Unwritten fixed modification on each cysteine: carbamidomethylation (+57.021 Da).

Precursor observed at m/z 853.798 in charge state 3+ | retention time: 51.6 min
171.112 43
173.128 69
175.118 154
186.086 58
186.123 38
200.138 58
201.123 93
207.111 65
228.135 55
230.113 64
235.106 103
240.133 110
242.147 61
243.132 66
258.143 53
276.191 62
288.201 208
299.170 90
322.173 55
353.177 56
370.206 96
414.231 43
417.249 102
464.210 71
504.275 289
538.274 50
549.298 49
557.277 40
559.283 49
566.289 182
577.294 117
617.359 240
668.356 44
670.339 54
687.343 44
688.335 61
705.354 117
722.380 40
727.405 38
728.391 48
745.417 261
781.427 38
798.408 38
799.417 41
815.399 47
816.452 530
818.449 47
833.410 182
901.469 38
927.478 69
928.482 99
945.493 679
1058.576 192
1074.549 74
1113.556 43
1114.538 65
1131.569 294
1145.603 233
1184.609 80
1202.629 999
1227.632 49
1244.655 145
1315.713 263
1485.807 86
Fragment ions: 175.12 is y_1, 288.20 is y_2, 504.28 is y_4, 617.36 is y_5, 745.42 is y_6, 816.45 is y_7, 945.49 is y_8, 1058.58 is y_9, 1145.60 is y_10, 1202.63 is y_11, 1315.71 is y_12, 1485.81 is y_14, 235.11 is b_2, 464.21 is b_4, 577.29 is b_5, 705.35 is b_6, 833.41 is b_7, 1074.55 is b_9, 1131.57 is b_10, 1244.66 is b_11, 727.41 is y_6-H2O, 728.39 is y_6-NH3, 927.48 is y_8-H2O, 1184.61 is y_11-H2O, 559.28 is b_5-H2O, 687.34 is b_6-H2O, 815.40 is b_7-H2O, 928.48 is b_8-H2O, 1113.56 is b_10-H2O, 1114.54 is b_10-NH3, 1227.63 is b_11-NH3, 207.11 is a_2, 549.30 is a_5, 171.11 is internal GL, 173.13 is internal SL-CO, 186.09 is internal QG, 201.12 is internal SL, 230.11 is internal TQ, 240.13 is internal IGS-H2O, 242.15 is internal QL, 243.13 is internal LE, 258.14 is internal IGS, 299.17 is internal IQG, 370.21 is internal QLQ, 414.23 is internal ATQL
Match: YATQLQQIQGLIGSLEAQLSELR
Assignment confidence: 0.99
Not ruled out: none
Mods: none
Intensity explained: 86%
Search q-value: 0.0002
Neutral mass: 2558.372 Da

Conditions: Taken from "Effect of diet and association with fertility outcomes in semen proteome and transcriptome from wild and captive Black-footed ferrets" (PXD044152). Sample species: Mustela nigripes. Proteins were cut into peptides with trypsin.